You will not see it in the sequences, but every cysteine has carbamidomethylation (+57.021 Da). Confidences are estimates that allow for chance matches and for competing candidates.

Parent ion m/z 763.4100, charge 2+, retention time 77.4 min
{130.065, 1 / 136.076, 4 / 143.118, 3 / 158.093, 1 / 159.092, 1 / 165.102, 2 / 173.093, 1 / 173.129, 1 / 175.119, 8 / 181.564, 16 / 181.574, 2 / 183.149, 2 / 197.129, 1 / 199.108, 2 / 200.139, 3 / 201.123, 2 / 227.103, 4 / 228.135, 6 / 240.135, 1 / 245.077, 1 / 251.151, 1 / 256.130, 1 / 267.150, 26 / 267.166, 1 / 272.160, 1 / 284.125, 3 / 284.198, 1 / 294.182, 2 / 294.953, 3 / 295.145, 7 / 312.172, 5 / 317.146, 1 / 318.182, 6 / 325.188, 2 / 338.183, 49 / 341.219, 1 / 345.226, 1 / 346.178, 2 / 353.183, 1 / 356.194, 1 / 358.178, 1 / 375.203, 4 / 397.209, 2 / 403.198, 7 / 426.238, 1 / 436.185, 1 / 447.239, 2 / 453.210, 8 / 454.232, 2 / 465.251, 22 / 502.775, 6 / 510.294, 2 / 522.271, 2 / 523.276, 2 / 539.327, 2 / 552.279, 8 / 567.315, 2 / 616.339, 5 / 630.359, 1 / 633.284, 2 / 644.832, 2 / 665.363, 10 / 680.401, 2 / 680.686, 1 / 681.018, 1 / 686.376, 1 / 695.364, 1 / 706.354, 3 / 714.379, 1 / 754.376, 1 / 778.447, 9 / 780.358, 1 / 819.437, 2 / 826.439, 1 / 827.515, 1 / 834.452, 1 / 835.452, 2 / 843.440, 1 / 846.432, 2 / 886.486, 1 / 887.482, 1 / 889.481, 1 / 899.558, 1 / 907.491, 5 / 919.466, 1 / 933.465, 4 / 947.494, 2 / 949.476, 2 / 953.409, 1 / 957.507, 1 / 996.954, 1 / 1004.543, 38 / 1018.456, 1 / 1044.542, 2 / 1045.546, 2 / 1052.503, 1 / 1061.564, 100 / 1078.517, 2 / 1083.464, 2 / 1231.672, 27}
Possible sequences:
* FFK[Acetyl]GPELLVDYR (0.99)
Modified residues: acetylation on K3; Formula: C74H108N16O19; Share of listed intensity explained: 76%; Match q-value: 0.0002; From protein: Casein kinase II subunit alpha (CKA1, P15790); Protein's organism: Saccharomyces cerevisiae
Fragment assignments: 136.076 imm. Y, 143.118 imm. K(ac), 158.093 y(1)-17, 175.119 y(1), 199.108 internal PE-28, 200.139 internal K[Acetyl]G-28, 227.103 internal PE, 228.135 internal K[Acetyl]G, 267.150 a(2), 284.125 internal GPE, 295.145 b(2), 318.182 internal FK[Acetyl], 325.188 internal K[Acetyl]GP, 338.183 y(2), 375.203 internal FK[Acetyl]G, 397.209 internal GPEL, 436.185 y(3)-17, 447.239 b(3)-18, 453.210 y(3), 454.232 internal K[Acetyl]GPE, 465.251 b(3), 502.775 y(8)(2+), 522.271 b(4), 552.279 y(4), 616.339 y(10)(2+), 665.363 y(5), 778.447 y(6), 843.440 b(7)-18, 889.481 y(7)-18, 907.491 y(7), 957.507 b(8)-17, 1004.543 y(8), 1044.542 y(9)-17, 1045.546 y(9)-17+i, 1061.564 y(9), 1231.672 y(10)

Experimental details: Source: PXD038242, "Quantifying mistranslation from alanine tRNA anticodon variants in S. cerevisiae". The biological source of the sample is Saccharomyces cerevisiae. Peptides were generated by digestion with trypsin. Mass spectrometer: Orbitrap Eclipse. Fragmentation method: HCD.